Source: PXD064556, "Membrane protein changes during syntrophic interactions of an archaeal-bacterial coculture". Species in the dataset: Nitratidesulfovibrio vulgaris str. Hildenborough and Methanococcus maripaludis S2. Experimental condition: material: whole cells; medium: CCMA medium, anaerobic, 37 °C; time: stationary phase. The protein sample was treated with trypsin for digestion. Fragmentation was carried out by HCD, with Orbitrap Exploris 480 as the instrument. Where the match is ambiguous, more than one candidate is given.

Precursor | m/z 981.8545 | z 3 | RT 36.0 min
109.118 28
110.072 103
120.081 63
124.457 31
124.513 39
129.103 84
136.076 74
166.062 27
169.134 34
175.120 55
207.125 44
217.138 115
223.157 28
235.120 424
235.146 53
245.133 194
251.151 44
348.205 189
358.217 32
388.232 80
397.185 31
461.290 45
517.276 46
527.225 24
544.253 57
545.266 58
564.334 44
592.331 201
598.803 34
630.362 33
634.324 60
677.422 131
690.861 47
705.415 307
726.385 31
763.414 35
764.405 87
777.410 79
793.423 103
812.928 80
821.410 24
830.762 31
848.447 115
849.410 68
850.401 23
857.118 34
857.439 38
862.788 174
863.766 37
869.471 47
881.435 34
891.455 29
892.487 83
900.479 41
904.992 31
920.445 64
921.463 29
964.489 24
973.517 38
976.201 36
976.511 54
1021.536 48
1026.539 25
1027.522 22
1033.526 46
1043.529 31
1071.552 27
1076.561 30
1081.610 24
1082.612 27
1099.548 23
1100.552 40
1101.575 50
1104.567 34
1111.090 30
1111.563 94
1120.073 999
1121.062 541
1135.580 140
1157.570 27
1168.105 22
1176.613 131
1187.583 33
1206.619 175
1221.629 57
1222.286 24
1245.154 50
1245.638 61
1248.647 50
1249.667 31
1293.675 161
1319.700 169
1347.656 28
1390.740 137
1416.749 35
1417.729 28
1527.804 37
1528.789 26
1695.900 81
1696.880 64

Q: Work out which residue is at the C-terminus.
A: Arginine, written R.

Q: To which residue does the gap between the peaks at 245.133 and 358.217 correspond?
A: With a residue mass of 113.084, leucine or isoleucine (L/I) matches the gap of 113.084.

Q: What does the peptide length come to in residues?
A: Its length is 27 residues.

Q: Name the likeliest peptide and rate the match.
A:
1. LMLPHIPGNQFPAHALANEVYIEGGVR, almost certain

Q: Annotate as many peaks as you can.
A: 1120.073 (y21++), 235.120 (PH internal), 705.415 (b6), 592.331 (b5), 245.133 (b2), 348.205 (LPH internal), 1206.619 (y11), 862.788 (y24+++), 1319.700 (y12), 1293.675 (y24++), 1135.580 (y10), 1390.740 (y13), 1176.613 (y22++), 677.422 (a6), 217.138 (a2), 848.447 (y16++), 793.423 (y7), 110.072 (H immonium), 1111.563 (y21-NH3++), 764.405 (y14++), 892.487 (y8), 1695.900 (y16), 388.232 (y4), 812.928 (b15++), 777.410 (b14++), 136.076 (Y immonium), 120.081 (F immonium), 544.253 (PGNQF internal), 175.120 (y1), 1245.154 (y23++), 1021.536 (y9), 869.471 (b16++), 517.276 (y5), 461.290 (LPHI internal), 564.334 (a5), 207.125 (PH-CO internal), 251.151 (HI internal), 900.479 (y25+++), 1527.804 (y14), 1416.749 (b13), 630.362 (y6), 358.217 (b3), 904.992 (b17++), 397.185 (PGNQ internal), 223.157 (HI-CO internal), 1071.552 (y20++), 1026.539 (b19++), 1168.105 (y22-NH3++)